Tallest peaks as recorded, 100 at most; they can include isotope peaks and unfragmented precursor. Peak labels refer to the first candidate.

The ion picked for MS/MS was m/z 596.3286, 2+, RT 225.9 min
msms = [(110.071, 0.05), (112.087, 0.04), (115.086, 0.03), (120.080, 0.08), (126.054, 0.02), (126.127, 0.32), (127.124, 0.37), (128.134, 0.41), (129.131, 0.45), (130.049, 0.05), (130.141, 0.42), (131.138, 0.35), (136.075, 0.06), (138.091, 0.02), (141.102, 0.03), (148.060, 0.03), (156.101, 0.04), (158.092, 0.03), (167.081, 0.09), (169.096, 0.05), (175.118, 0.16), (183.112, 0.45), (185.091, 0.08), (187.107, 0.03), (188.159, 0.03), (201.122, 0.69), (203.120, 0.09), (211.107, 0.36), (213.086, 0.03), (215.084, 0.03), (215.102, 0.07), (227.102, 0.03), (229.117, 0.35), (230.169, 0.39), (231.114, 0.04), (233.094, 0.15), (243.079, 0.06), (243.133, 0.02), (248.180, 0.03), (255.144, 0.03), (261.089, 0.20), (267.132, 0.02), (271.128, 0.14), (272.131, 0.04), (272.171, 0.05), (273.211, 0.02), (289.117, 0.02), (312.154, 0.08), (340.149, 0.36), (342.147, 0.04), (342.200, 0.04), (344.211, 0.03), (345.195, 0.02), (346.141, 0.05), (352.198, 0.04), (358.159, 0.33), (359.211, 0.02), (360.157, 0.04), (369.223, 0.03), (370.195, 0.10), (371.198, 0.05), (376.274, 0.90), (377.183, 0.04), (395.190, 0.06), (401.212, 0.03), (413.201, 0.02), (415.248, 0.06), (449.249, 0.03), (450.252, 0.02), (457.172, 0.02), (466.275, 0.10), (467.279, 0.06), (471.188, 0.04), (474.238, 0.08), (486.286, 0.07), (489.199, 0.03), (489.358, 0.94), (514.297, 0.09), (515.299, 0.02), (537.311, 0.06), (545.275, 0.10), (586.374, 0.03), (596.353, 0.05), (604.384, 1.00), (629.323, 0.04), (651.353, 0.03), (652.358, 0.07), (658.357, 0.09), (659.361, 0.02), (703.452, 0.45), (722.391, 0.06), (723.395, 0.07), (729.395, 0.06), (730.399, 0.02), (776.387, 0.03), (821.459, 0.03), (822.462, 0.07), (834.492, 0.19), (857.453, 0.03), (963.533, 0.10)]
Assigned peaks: 604.384 (y3) | 489.358 (y2) | 376.274 (y1) | 201.122 (a2) | 703.452 (y4) | 129.131 (reporter) | 130.141 (reporter) | 128.134 (reporter) | 230.169 (cleaved tag) | 127.124 (reporter) | 340.149 (b3-H2O) | 211.107 (b2-H2O) | 131.138 (reporter) | 229.117 (b2) | 358.159 (b3) | 126.127 (reporter) | 261.089 (EM internal) | 834.492 (y5) | 233.094 (EM-CO internal) | 963.533 (y6) | 203.120 (MV-CO internal) | 215.102 (VD internal) | 243.079 (EM-H2O internal) | 346.141 (MVD internal) | 342.147 (VEM-H2O internal) | 360.157 (VEM internal) | 471.188 (b4-H2O) | 231.114 (MV internal) | 586.374 (y3-H2O) | 489.199 (b4) | 187.107 (VD-CO internal)
Matches:
- EVEMVDIK(+229.16) (secure)
Formula: C49[13C]4H91N10[15N]O17S
Calculated mass: 1190.6420 Da
Explained intensity: 71%
Cleavages seen: 6 of 7
Taxon: Chlamydomonas reinhardtii
Measured neutral mass: 1190.643 Da
Residues whose order the peaks leave open: E1-V2

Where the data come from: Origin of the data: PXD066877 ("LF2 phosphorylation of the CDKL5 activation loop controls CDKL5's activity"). Sample: Chlamydomonas reinhardtii. Cleaved with trypsin. How were the ions fragmented? By HCD.